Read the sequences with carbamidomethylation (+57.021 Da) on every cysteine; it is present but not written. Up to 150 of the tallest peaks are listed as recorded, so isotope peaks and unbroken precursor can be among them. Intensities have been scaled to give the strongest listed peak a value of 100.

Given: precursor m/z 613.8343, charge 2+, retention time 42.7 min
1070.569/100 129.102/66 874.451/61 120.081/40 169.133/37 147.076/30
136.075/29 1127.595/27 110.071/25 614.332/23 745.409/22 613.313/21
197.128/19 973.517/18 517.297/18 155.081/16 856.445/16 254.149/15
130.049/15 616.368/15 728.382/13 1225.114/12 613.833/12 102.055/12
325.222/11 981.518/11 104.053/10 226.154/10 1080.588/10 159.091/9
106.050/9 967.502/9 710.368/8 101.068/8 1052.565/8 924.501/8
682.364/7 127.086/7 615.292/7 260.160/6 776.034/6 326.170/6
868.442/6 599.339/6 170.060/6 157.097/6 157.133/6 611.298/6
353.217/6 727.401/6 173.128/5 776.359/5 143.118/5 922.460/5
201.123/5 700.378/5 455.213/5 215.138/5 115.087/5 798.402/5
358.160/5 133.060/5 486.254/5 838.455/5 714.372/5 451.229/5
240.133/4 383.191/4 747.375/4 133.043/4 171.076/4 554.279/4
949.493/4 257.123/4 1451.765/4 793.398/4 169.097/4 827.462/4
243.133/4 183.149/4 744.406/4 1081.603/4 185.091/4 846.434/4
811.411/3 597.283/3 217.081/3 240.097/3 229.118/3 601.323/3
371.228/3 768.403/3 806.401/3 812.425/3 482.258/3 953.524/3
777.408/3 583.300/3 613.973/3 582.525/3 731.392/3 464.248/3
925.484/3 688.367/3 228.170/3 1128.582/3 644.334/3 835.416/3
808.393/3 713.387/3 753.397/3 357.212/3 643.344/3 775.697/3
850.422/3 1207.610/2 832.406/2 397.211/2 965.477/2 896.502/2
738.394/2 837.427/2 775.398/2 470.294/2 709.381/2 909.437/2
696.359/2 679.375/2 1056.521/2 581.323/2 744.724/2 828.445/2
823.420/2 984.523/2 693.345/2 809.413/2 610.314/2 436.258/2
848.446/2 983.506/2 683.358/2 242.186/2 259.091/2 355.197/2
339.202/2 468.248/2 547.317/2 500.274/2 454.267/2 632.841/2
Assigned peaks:
1070.569	y9
129.102	a2
874.451	y7
169.133	int PV-CO
147.076	y1
1127.595	y10
745.409	y6
197.128	int PV
973.517	y8
517.297	y4
155.081	int GP
856.445	y7-H2O
254.149	b3
130.049	y1-NH3
616.368	y5
728.382	y6-NH3
613.833	precursor++
102.055	immonium E
325.222	a4
226.154	a3
1080.588	b10
967.502	b9
710.368	b7
1052.565	y9-H2O
127.086	int GP-CO
260.160	y2
326.170	int PVE
599.339	y5-NH3
157.097	b2
611.298	b6
353.217	b4
727.401	y6-H2O
201.123	int VE-CO
455.213	int PVEE
358.160	int VEE
486.254	int EEVK
838.455	b8
383.191	int GPVE
554.279	int PVEEV
949.493	b9-H2O
243.133	y2-NH3
229.118	int VE
371.228	int KEL
482.258	b5
464.248	b5-H2O
228.170	int VK
357.212	int EVK
470.294	int VKEL
259.091	int EE
339.202	int EVK-H2O
500.274	y4-NH3
454.267	a5
Best hit: VGPVEEVKELQ
P(correct): 0.99
Lower-ranked matches: none
Chemical formula: C54H91N13O19 | Calculated monoisotopic mass: 1225.6554 Da | Backbone bonds with an ion: 10 of 10 | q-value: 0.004 | Observed mass: 1225.654 Da | Order taken from the database: none

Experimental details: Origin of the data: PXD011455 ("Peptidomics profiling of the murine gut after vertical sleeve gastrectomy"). organism=Mus musculus. Recorded for this sample: extract: 80% acetonitrile supernatant, HLB solid phase extraction, reduced and alkylated peptides. The peptides under study were measured in the absence of a protease digestion step. Instrument for these spectra: Q Exactive.